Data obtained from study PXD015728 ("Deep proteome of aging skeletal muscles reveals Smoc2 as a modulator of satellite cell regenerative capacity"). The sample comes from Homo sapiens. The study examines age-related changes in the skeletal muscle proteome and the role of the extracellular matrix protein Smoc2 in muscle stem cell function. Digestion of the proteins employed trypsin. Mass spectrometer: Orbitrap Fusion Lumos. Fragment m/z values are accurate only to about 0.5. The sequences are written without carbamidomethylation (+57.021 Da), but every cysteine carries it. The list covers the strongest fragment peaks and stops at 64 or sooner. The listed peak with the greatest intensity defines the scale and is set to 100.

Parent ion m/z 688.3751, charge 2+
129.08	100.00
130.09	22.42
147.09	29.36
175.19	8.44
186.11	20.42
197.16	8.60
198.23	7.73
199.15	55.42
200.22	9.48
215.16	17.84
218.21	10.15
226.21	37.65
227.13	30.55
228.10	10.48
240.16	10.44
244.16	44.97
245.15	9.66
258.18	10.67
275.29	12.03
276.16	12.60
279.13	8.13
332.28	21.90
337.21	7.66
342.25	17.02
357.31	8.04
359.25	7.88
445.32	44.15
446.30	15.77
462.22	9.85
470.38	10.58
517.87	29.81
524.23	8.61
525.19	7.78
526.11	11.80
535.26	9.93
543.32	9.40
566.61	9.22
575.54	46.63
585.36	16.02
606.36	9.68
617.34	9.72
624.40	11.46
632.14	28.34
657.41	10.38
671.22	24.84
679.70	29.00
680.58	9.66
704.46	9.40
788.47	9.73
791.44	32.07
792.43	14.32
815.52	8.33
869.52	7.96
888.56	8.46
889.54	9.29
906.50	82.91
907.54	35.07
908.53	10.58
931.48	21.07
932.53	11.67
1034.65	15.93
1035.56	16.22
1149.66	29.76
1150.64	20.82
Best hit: LLDKN[Deamidated]SSGDIGKK (confident)
Mods: deamidation on N5
Molecular formula: C58H102N16O22
Calculated mass: 1374.7355 Da
Explained intensity: 62%
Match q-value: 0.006
From protein: SPARC-related modular calcium-binding protein 2 (SMOC2, Q9H3U7)
Residues: 358-370
Ion assignments:
147.09 y1
275.29 y2
332.28 y3
445.32 y4
617.34 y6
704.46 y7
791.44 y8
906.50 y9
1034.65 y10
517.87 y10(2+)
1149.66 y11
575.54 y11(2+)
632.14 y12(2+)
342.25 b3
470.38 b4
585.36 b5
931.48 b9
129.08 y1-18
258.18 y2-17
543.32 y5-17
199.15 a2
788.47 a8
679.70 precursor-18(2+)
446.30 y4 M+1
792.43 y8 M+1
907.54 y9 M+1
932.53 b9 M+1
1150.64 y11 M+1